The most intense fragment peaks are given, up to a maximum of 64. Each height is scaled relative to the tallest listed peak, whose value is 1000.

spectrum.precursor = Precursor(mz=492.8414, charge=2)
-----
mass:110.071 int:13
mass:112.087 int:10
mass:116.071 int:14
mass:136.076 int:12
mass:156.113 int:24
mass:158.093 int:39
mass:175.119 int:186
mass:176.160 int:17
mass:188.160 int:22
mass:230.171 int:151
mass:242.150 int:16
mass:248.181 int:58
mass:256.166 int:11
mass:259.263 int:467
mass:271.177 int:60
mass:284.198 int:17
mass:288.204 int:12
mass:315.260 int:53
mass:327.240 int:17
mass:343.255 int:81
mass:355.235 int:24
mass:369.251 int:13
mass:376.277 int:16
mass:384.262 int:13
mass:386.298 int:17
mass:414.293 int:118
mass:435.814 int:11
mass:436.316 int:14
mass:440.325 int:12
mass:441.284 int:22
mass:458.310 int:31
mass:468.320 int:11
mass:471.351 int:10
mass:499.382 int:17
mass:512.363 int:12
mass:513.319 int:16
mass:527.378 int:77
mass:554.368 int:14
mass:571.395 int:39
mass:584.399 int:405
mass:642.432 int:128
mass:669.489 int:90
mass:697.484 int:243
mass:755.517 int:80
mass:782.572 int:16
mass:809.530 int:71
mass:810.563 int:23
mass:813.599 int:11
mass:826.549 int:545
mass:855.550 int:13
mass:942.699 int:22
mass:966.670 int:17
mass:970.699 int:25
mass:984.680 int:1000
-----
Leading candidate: [TMT6plex]-LAIGLLR - 0.99
Modified residues: a TMT 6/10/11-plex tag on the N-terminus
Calculated monoisotopic mass: 983.6694 Da
Matched intensity: 65%
Cleavages seen: 6 of 6
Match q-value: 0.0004
Organism: Bacillus subtilis
Order taken from the database: none
Annotated peaks: [(112.087, "imm. R-NH3"), (158.093, "y1-NH3"), (175.119, "y1"), (230.171, "whole tag"), (242.150, "internal AIG"), (271.177, "y2-NH3"), (284.198, "internal IGL"), (288.204, "y2"), (315.260, "a1"), (343.255, "b1"), (355.235, "internal AIGL"), (384.262, "y3-NH3"), (386.298, "a2"), (414.293, "b2"), (441.284, "y4-NH3"), (458.310, "y4"), (499.382, "a3"), (527.378, "b3"), (554.368, "y5-NH3"), (571.395, "y5"), (584.399, "b4"), (642.432, "y6"), (669.489, "a5"), (697.484, "b5"), (782.572, "a6"), (810.563, "b6"), (984.680, "parent")]

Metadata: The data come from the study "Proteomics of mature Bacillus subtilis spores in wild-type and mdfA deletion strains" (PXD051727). Derived from Bacillus subtilis PY79. Experimental condition: strain: PY79; material: mature spores; extract: high pH reversed-phase peptide fraction; fraction: 8. The protease here was trypsin. Tandem mass spectra were obtained on Orbitrap Fusion.